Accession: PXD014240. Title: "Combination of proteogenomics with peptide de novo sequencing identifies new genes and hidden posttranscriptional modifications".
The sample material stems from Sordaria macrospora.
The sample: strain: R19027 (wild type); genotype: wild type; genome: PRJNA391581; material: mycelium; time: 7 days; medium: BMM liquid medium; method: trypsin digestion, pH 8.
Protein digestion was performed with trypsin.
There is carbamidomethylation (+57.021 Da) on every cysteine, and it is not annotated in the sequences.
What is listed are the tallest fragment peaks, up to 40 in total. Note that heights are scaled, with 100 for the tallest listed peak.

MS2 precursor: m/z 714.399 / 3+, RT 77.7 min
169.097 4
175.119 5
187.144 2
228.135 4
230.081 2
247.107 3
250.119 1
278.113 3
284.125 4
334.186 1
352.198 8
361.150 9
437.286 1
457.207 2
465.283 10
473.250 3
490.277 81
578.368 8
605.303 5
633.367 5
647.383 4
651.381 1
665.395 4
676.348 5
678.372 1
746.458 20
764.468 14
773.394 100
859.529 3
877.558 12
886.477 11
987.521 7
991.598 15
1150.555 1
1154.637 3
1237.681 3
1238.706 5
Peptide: ITHILSVINYTLPADPAFR, probability 99%
PTMs: none | Elemental formula: C100H157N25O27 | Bonds covered: 14 of 18 | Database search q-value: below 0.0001 | From protein: protein-tyrosine-phosphatase (SMACR_03587, A0A8S9A621) | Location: 80-98 | Organism: Sordaria macrospora | Precursor neutral mass: 2140.175 Da | Stretches of unproven order: I1-H3, P16-F18
Ions assigned:
169.10	int(PA)
175.12	y1+
187.14	a2+
228.14	int(IN)
250.12	int(NY-CO)
278.11	int(NY)
284.13	int(PAD)
334.19	b3-H2O+
352.20	b3+
437.29	a4+
465.28	b4+
473.25	y4-NH3+
490.28	y4+
578.37	b5+
605.30	y5+
647.38	b6-H2O+
665.40	b6+
676.35	y6+
746.46	b7-H2O+
764.47	b7+
773.39	y7+
859.53	b8-H2O+
877.56	b8+
886.48	y8+
987.52	y9+
991.60	b9+
1154.64	b10+
1237.68	b11-H2O+